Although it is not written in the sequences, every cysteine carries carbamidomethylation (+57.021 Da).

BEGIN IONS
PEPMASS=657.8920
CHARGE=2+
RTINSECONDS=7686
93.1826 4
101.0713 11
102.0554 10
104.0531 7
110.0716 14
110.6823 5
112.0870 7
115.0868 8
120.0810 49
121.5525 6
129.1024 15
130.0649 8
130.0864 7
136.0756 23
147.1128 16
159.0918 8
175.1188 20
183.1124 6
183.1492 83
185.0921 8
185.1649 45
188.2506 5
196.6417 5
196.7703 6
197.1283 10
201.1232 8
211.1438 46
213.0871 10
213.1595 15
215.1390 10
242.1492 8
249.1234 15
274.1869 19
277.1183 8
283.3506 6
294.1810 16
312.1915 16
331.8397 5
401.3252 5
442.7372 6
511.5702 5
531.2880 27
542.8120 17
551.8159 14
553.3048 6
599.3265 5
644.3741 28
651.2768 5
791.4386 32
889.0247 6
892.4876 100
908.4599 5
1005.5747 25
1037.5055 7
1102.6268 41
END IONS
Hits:
- VLPIAQAYQALK (confidence 90%)
Calculated mass: 1313.7707 Da; Error: -1.0 ppm; Order taken from the database: V1-L2, A5-L11
Fragment assignments: 147.1128 is y1, 892.4876 is y8, 1005.5747 is y9, 1102.6268 is y10, 551.8159 is y10^2+, 213.1595 is b2, 129.1024 is y1-H2O, 130.0864 is y1-NH3, 185.1649 is a2, 101.0713 is imm. Q, 136.0756 is imm. Y

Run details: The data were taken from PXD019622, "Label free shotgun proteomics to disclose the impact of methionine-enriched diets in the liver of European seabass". The sample material stems from Dicentrarchus labrax. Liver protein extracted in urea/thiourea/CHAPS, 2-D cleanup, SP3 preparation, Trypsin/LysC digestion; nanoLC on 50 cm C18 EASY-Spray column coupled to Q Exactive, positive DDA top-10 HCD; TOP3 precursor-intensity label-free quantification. Experimental condition: material: liver; time: 85 days of feeding. The proteins had been digested by trypsin. Spectrometer: Q Exactive.